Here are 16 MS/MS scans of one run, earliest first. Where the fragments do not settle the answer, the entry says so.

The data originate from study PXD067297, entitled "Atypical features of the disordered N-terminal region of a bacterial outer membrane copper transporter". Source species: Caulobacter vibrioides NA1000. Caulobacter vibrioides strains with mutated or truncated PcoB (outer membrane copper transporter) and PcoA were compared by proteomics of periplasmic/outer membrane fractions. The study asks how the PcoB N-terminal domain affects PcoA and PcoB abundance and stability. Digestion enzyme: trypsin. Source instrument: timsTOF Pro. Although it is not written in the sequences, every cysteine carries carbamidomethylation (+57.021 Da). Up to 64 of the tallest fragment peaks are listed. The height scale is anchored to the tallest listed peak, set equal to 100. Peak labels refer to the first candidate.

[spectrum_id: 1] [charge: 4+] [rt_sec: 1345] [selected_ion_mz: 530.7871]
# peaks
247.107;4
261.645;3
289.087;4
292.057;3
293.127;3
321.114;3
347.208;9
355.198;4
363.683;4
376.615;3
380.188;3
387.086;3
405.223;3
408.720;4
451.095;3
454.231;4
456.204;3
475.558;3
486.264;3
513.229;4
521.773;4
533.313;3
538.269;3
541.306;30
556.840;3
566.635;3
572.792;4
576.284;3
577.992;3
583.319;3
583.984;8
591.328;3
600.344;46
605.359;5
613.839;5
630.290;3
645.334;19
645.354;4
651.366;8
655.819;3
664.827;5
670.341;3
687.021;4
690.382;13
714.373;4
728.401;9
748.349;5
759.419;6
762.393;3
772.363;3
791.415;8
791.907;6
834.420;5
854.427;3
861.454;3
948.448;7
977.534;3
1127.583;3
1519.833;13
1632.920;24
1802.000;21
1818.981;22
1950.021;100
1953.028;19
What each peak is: 347.208 is y6^2, 583.319 is y15^3, 613.839 is y11^2, 791.415 is y7-NH3, 1519.833 is y13, 1632.920 is y14, 1818.981 is y16, 1950.021 is y17
Match: AVMADLHRPLAHDAPRPPR
Estimated confidence: 90%
Calculated monoisotopic mass: 2119.1221 Da; Source protein: Anthranilate synthase component 1 (trpE, A0A0H3C9J6); Measured neutral mass: 2119.119 Da

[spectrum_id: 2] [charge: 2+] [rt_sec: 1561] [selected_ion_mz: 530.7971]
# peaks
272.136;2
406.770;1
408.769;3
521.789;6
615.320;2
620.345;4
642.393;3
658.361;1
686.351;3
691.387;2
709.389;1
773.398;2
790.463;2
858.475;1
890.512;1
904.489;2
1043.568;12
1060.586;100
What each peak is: 272.136 is b2, 521.789 is precursor-H2O^2, 615.320 is b5, 642.393 is y6, 686.351 is b6, 773.398 is b7, 904.489 is y8, 1060.586 is precursor
Match: RDFPVASLR
Estimated confidence: 90%
Calculated monoisotopic mass: 1059.5825 Da; Source protein: Aspartate-semialdehyde dehydrogenase (asd, A0A0H3CDS9); Measured neutral mass: 1059.580 Da

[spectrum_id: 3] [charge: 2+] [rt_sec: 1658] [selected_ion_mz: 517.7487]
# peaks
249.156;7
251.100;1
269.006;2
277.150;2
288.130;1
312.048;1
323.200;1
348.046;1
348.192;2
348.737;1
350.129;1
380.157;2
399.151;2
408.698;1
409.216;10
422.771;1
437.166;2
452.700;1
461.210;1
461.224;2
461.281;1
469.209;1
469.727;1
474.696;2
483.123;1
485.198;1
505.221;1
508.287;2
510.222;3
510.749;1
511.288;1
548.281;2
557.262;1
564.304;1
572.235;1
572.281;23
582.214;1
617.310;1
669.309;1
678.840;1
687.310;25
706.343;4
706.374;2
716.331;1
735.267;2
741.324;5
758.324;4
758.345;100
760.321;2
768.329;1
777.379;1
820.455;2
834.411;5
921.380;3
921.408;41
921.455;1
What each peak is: 249.156 is a2, 251.100 is int. YS, 277.150 is b2, 348.192 is b3, 409.216 is y3, 437.166 is int. ADYS, 452.700 is y7-NH3^2, 461.210 is y7^2, 572.281 is y4, 687.310 is y5, 741.324 is y6-NH3, 758.345 is y6, 921.408 is y7
Match: IYADYSFR
Estimated confidence: 99%
Calculated monoisotopic mass: 1033.4869 Da; Source protein: Creatinine amidohydrolase family protein (CCNA_03693, A0A0H3CFN8); Measured neutral mass: 1033.483 Da

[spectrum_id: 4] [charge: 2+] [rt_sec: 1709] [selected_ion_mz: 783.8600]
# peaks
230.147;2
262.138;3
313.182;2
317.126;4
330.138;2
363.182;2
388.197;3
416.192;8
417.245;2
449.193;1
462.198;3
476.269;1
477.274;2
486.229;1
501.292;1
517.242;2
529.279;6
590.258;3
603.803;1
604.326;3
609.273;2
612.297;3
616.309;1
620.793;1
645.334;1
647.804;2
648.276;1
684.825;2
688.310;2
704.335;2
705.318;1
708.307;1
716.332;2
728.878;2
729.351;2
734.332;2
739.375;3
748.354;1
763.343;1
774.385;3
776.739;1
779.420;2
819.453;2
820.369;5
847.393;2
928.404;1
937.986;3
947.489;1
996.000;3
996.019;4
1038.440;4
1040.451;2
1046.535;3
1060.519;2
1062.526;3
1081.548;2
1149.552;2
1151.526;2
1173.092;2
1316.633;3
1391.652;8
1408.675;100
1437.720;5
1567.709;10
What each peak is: 262.138 is y2, 317.126 is b3, 388.197 is a4, 416.192 is b4, 529.279 is b5, 616.309 is b6, 729.351 is b7-H2O, 734.332 is y14^2, 763.343 is y7, 820.369 is y8, 1038.440 is y10, 1151.526 is y11
Match: VCGVISMGSEADVDK
Estimated confidence: 99%
Calculated monoisotopic mass: 1565.7065 Da; Source protein: Aldehyde dehydrogenase (CCNA_00424, A0A0H3C6U9); Measured neutral mass: 1565.705 Da

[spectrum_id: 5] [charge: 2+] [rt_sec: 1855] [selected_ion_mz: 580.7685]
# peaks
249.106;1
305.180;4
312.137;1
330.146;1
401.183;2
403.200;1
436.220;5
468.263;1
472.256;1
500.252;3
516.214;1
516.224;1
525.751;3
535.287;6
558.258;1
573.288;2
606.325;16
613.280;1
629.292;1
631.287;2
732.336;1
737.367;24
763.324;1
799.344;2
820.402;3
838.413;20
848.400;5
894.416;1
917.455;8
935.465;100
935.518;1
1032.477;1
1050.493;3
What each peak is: 249.106 is y2, 799.344 is b8, 894.416 is b9-H2O
Match: EGPEGDLTLTE
Estimated confidence: 60%
Measured neutral mass: 1159.522 Da

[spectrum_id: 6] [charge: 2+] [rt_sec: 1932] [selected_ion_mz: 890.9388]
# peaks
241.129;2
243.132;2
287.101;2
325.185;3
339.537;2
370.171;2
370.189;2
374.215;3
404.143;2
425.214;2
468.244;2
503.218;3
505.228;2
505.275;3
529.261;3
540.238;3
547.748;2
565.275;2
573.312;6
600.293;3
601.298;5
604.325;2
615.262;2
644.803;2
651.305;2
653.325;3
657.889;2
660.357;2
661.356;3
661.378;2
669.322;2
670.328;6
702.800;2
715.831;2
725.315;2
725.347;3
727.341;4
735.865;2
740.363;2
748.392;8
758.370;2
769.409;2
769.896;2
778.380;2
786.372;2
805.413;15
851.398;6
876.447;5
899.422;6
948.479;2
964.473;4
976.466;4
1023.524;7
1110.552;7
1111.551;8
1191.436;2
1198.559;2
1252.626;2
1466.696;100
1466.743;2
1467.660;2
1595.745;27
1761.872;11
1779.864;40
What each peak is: 325.185 is b4-H2O, 505.275 is y5, 529.261 is b6, 600.293 is b7, 653.325 is b8-H2O, 661.356 is y7, 740.363 is b9-H2O, 748.392 is y8, 758.370 is b9, 805.413 is y9, 876.447 is y10, 948.479 is a11, 976.466 is b11, 1023.524 is y11, 1110.552 is y12, 1111.551 is y12 M+1, 1252.626 is y14
Match: GALTAN(deam)AASFAGSGVTASAR
Estimated confidence: 85%
Calculated monoisotopic mass: 1779.8751 Da; Source protein: Autotransporter protein (CCNA_00290, A0A0H3C5K7); Measured neutral mass: 1779.863 Da

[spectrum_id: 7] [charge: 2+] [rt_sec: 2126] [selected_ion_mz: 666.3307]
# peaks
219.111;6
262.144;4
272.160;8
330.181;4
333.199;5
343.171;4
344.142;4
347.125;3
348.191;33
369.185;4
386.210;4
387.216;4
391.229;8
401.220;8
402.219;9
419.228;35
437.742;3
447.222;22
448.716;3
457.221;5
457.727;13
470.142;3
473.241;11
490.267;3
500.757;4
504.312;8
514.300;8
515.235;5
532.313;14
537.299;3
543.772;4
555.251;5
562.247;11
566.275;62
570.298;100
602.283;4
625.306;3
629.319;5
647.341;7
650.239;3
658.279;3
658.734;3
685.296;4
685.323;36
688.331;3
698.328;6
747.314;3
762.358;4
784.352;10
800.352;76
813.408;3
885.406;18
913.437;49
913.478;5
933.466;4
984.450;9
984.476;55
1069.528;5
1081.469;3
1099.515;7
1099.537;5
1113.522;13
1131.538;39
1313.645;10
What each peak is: 219.111 is int. FA, 330.181 is b3-H2O, 343.171 is y6^2, 344.142 is int. LDD, 348.191 is b3, 369.185 is y3-NH3, 386.210 is y3, 401.220 is b4-H2O, 419.228 is b4, 447.222 is int. FALD, 457.221 is y8^2, 473.241 is y4, 514.300 is b5-H2O, 532.313 is b5, 566.275 is y10^2, 570.298 is y5, 647.341 is b6, 685.323 is y6, 762.358 is b7, 800.352 is y7, 913.437 is y8, 984.476 is y9, 1113.522 is y10-H2O, 1131.538 is y10
Match: SIFALDDPSPNR
Estimated confidence: 99%
Calculated monoisotopic mass: 1330.6517 Da; Source protein: Phenylalanine-4-hydroxylase (phhA, Q9A7V7); Measured neutral mass: 1330.647 Da

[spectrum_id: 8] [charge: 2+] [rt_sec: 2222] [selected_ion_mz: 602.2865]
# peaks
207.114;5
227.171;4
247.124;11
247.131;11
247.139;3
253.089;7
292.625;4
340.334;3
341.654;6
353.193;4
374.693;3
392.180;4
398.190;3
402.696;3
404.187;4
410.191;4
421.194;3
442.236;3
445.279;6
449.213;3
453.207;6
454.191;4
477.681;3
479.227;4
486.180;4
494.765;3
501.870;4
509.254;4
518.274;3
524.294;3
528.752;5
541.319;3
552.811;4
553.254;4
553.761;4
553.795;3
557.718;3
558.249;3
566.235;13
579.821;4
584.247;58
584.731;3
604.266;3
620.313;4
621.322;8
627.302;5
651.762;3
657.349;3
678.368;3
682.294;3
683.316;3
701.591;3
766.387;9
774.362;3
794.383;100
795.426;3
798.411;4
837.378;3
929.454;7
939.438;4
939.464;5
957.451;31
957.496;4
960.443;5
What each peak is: 247.131 is y2, 253.089 is b2, 292.625 is b5^2, 392.180 is y3-H2O, 410.191 is y3, 453.207 is b4, 479.227 is b8^2, 566.235 is b5-H2O, 584.247 is b5, 766.387 is a7, 794.383 is b7, 929.454 is a8, 939.438 is b8-H2O, 957.451 is b8
Match: HDVTMPLYVE
Estimated confidence: 98%
Calculated monoisotopic mass: 1202.5642 Da; Source protein: dTDP-glucose 4,6-dehydratase (CCNA_01204, A0A0H3C7D3); Measured neutral mass: 1202.558 Da

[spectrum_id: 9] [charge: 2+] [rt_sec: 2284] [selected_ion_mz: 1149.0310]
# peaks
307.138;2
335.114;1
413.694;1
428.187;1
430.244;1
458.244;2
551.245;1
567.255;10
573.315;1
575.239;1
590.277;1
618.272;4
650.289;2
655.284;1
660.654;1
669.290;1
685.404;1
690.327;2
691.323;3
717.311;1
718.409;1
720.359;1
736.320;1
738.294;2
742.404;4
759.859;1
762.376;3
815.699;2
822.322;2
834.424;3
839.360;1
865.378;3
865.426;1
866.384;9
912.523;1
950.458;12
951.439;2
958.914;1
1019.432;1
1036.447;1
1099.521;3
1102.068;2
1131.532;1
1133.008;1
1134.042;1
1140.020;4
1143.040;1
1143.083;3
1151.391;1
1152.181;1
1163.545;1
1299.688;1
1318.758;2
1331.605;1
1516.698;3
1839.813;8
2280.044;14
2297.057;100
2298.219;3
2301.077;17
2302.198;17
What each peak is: 307.138 is y2, 430.244 is a4, 458.244 is b4, 567.255 is y4, 590.277 is a5, 618.272 is b5, 865.378 is y7, 1019.432 is y9-NH3, 1036.447 is y9, 1140.020 is precursor-H2O^2, 1516.698 is y14, 1839.813 is y16
Match: LMNVCYGPLVNGNPNSPYCK
Estimated confidence: 90%
Calculated monoisotopic mass: 2296.0439 Da; Source protein: TonB-dependent receptor (CCNA_02910, A0A0H3CBS1); Measured neutral mass: 2296.047 Da

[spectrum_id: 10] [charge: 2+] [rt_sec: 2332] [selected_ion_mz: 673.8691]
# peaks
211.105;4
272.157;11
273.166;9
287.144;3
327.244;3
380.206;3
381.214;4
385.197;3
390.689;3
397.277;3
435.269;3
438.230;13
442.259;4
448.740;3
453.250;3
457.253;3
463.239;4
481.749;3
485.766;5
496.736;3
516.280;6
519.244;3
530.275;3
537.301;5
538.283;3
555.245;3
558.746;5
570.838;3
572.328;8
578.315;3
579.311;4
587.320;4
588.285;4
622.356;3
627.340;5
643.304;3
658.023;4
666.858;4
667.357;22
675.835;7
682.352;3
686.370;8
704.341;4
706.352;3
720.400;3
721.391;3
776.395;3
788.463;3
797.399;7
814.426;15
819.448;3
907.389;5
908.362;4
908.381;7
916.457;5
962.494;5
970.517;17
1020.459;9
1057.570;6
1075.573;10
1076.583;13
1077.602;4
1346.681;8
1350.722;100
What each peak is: 272.157 is y3, 442.259 is y5, 481.749 is b9^2, 538.283 is b10^2, 578.315 is b11-NH3^2, 627.340 is y7, 720.400 is b6, 962.494 is b9, 1057.570 is b10-H2O, 1075.573 is b10, 1076.583 is b10 M+1
Match: DKTVYLNAGLPVG
Estimated confidence: 40%
Measured neutral mass: 1345.724 Da

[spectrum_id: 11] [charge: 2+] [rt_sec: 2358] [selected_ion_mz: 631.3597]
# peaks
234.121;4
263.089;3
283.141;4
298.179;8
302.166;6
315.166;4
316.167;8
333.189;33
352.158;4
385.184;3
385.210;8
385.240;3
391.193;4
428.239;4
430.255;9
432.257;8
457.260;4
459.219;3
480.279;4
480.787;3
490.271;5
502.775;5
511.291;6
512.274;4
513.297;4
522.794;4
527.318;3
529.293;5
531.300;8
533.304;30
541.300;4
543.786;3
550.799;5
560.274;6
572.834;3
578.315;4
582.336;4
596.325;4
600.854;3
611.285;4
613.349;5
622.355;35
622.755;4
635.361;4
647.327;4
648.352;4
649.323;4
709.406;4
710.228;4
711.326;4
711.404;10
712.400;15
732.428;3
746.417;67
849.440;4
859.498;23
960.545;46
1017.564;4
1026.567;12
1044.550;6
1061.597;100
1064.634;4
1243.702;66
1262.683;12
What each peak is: 302.166 is b3, 315.166 is int. NVT, 316.167 is y2-NH3, 333.189 is y2, 385.210 is b4-H2O, 430.255 is y7^2, 432.257 is y3, 522.794 is y9-NH3^2, 531.300 is y9^2, 533.304 is y4, 622.355 is precursor-H2O^2, 711.404 is b7-H2O, 746.417 is y6, 859.498 is y7, 960.545 is y8, 1061.597 is y9
Match: TVTTLNVTVWK
Estimated confidence: 99%
Calculated monoisotopic mass: 1260.7078 Da; Source protein: Large ribosomal subunit protein uL3 (rplC, Q9A8V3); Measured neutral mass: 1260.705 Da

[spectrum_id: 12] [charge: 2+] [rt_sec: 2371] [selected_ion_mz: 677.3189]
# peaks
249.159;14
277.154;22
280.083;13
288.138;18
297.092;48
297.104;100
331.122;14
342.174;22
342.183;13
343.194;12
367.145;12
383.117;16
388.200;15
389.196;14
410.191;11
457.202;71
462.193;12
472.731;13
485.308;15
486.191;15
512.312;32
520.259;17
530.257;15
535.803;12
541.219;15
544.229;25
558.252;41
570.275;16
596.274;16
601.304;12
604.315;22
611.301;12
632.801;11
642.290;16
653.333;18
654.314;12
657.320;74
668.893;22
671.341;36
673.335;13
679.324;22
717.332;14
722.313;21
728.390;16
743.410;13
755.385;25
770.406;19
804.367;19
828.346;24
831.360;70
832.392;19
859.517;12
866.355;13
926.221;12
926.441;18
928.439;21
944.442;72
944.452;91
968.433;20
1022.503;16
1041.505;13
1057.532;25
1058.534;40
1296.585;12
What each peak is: 288.138 is b3, 297.104 is y2, 331.122 is int. TDGG, 342.174 is int. GGNL, 410.191 is y3, 642.290 is b7-H2O, 717.332 is b8, 831.360 is b9, 926.441 is b10-H2O, 944.452 is b10, 1057.532 is b11
Match: GMVVTDGGNLIYD
Estimated confidence: 80%
Measured neutral mass: 1352.623 Da

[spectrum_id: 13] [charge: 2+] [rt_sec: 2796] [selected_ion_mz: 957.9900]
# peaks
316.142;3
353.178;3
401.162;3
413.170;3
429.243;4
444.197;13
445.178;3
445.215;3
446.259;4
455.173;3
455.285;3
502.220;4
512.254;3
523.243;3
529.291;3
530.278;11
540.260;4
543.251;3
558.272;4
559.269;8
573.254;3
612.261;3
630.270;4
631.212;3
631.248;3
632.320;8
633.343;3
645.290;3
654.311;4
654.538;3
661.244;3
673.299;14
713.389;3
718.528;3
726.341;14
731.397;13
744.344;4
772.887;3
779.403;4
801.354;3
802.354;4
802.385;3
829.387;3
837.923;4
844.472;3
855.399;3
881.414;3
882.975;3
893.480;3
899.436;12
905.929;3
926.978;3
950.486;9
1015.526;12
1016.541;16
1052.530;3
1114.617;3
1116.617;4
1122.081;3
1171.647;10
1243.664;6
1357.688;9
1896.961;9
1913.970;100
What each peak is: 401.162 is int. VDAD, 446.259 is y4, 530.278 is a5, 540.260 is b5-H2O, 558.272 is b5, 632.320 is y6, 673.299 is b6, 713.389 is y7-H2O, 731.397 is y7, 744.344 is b7, 779.403 is y16^2, 801.354 is b8, 802.354 is b8 M+1, 844.472 is y8, 1015.526 is y10, 1114.617 is y11, 1357.688 is y14
Match: LQ(deam)DSLDAGVGNLVDADLAK
Estimated confidence: 95%
Calculated monoisotopic mass: 1913.9582 Da; Measured neutral mass: 1913.965 Da

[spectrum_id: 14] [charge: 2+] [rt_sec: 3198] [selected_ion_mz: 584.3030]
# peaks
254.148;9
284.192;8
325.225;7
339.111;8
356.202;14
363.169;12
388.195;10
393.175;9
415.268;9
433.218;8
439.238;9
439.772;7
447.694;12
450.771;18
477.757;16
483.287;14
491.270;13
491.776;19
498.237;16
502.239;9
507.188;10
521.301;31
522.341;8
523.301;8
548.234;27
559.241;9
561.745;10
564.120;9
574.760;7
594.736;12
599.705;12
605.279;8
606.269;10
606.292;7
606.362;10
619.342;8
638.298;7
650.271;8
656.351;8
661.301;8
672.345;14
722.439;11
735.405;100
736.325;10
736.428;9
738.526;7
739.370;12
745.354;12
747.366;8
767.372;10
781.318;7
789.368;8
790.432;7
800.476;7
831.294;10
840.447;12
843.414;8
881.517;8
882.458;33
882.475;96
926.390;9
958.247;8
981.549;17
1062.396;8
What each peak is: 433.218 is y7-NH3^2, 491.270 is y8^2, 521.301 is y4, 548.234 is b5, 735.405 is y6, 882.475 is y7, 981.549 is y8
Match: ADVFN(deam)VFNLK
Estimated confidence: 98%
Calculated monoisotopic mass: 1166.5972 Da; Source protein: OAR protein (CCNA_00974, A0A0H3C6X0); Measured neutral mass: 1166.591 Da

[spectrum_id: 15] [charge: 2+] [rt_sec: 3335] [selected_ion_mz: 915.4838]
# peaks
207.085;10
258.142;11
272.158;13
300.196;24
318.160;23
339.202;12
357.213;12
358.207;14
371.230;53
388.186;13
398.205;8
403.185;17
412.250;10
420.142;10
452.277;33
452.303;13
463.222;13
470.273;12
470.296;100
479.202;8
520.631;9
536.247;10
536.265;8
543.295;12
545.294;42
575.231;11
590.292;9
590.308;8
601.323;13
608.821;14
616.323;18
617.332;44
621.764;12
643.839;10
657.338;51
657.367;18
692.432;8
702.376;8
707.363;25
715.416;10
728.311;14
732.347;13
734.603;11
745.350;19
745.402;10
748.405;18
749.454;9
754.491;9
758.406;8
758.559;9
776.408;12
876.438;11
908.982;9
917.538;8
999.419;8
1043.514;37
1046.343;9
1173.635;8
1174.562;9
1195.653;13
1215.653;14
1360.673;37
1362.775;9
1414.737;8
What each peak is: 258.142 is b3, 272.158 is int. SAI, 318.160 is y3, 371.230 is b4, 470.296 is b5, 545.294 is y5, 616.323 is y6, 1174.562 is y11-H2O, 1360.673 is y13
Match: VSAIVPAYDQAVAQVLGE
Estimated confidence: 75%
Measured neutral mass: 1828.953 Da

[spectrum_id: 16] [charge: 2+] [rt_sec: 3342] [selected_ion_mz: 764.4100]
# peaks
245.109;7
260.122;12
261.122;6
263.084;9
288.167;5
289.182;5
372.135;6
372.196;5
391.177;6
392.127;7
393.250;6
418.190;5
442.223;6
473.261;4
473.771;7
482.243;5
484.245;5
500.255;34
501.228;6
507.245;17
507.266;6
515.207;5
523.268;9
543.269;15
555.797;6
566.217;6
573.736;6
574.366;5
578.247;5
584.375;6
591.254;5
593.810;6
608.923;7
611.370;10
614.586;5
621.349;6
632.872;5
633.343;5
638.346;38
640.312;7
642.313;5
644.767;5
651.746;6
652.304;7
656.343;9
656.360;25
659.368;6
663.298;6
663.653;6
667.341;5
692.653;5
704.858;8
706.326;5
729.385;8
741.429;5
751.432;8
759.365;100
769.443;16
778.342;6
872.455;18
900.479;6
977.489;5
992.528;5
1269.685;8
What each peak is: 260.122 is y3, 543.269 is b6, 611.370 is int. PSSLIL, 638.346 is b7-H2O, 656.360 is b7, 751.432 is b8-H2O, 759.365 is y8, 769.443 is b8, 872.455 is y9
Match: SAPSSLILPGLMTPSG
Estimated confidence: 85%
Calculated monoisotopic mass: 1526.8014 Da; Source protein: Ribonucleoside-diphosphate reductase subunit beta (CCNA_00261, A0A0H3C4U9); Measured neutral mass: 1526.805 Da